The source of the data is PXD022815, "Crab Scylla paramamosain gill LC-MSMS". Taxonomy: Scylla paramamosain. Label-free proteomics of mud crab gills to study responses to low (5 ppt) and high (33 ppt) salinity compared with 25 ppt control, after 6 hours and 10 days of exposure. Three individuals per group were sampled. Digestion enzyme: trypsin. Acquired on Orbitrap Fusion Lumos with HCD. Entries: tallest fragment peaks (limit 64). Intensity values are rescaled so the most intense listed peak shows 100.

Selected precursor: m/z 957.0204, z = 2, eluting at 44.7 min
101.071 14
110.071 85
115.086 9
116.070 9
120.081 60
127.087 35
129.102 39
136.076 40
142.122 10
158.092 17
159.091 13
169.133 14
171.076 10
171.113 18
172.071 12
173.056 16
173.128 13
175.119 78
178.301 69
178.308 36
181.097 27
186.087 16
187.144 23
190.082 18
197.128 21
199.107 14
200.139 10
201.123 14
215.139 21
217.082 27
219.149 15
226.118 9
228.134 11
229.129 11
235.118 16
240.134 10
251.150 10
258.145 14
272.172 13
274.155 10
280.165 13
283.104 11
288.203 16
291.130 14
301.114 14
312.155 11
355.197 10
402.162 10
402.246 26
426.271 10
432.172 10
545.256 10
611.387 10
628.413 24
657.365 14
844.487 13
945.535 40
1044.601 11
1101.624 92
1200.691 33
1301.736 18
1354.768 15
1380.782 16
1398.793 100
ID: LTDGQPTVGVTSENILLR
P(correct): 99%
Not ruled out: n/a
Calculated monoisotopic mass: 1912.0266 Da | Precursor error: -0.2 ppm | Intensity explained: 43% | Cleavages seen: 11 of 17 | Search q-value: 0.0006 | Protein: Inter-alpha-trypsin inhibitor heavy chain H3 (O3P69_003721, A0AAW0UCZ1) | Species: Scylla paramamosain | Order taken from the database: L1-T2, D3-Q5, S12-E13, N14-L16
Fragment ions: 101.071 immonium Q; 158.092 y1-NH3; 175.119 y1; 187.144 a2; 197.128 b2-H2O; 215.139 b2; 240.134 internal-TVG-H2O; 258.145 internal-TVG; 288.203 y2; 301.114 internal-DGQ; 312.155 b3-H2O; 355.197 internal-PTVG; 402.162 internal-TDGQ; 432.172 internal-TSEN; 611.387 y5-NH3; 628.413 y5; 844.487 y7; 945.535 y8; 1044.601 y9; 1101.624 y10; 1200.691 y11; 1301.736 y12; 1380.782 y13-H2O; 1398.793 y13